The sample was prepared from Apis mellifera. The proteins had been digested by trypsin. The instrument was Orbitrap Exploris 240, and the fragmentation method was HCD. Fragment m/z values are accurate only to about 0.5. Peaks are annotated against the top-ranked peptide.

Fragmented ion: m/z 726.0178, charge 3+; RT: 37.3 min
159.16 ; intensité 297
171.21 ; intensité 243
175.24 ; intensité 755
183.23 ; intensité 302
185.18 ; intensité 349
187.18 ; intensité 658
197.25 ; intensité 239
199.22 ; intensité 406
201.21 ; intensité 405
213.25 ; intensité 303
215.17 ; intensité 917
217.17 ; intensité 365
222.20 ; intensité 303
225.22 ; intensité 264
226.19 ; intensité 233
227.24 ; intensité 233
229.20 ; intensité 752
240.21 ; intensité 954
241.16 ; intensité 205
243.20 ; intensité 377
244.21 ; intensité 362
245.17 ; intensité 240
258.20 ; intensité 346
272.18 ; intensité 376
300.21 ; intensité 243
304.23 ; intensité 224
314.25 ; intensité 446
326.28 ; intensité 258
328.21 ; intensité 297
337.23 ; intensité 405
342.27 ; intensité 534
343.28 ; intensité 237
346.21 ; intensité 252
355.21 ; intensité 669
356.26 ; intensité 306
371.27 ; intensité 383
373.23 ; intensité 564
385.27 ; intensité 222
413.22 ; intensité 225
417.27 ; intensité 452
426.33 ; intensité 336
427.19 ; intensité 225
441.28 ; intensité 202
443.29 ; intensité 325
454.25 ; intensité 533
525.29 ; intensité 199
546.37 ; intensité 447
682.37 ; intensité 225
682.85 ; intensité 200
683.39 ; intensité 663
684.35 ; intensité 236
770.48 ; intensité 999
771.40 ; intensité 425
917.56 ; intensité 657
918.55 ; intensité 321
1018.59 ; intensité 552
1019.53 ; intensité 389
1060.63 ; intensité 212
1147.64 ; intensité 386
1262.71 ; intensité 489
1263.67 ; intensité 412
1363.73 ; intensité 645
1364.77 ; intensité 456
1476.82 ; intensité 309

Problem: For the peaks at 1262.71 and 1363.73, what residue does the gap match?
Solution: With a residue mass of 101.05, threonine (T) matches the gap of 101.02.

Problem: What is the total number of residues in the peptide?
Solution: The peptide is 18 residues long.

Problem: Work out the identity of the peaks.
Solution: 175.24 [y1+ +R], 304.23 [y2+ +E], 417.27 [y3+ +L], 546.37 [y4+ +E], 683.39 [y5+ +H], 770.48 [y6+ +S], 917.56 [y7+ +F], 1018.59 [y8+ +T], 1147.64 [y9+ +E], 1262.71 [y10+ +D], 1363.73 [y11+ +T], 1476.82 [y12+ +L], 258.20 [b2+ +EK], 373.23 [b3+ +D], 187.18 [b3++], 240.21 [b2-H2O+], 355.21 [b3-H2O+], 682.37 [y11++ or b6-H2O+], 684.35 [y5+ isotope], 771.40 [y6+ isotope], 918.55 [y7+ isotope], 1019.53 [y8+ isotope], 1263.67 [y10+ isotope], 1364.77 [y11+ isotope]

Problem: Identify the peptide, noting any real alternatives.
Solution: EKDVVELTDETFSHELER
Assignment confidence: high, 99%
Other contenders: none

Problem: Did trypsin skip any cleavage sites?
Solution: 1 (after K2).

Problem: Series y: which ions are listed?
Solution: y1, y2, y3, y4, y5, y6, y7, y8, y9, y10, y11 and y12.

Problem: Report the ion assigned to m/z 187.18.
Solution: That's b3++ at m/z 187.18, in other words the first 3 residues (EKD), charge 2+.

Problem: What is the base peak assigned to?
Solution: m/z 770.48: y6+, the last 6 residues (SHELER), charge 1+.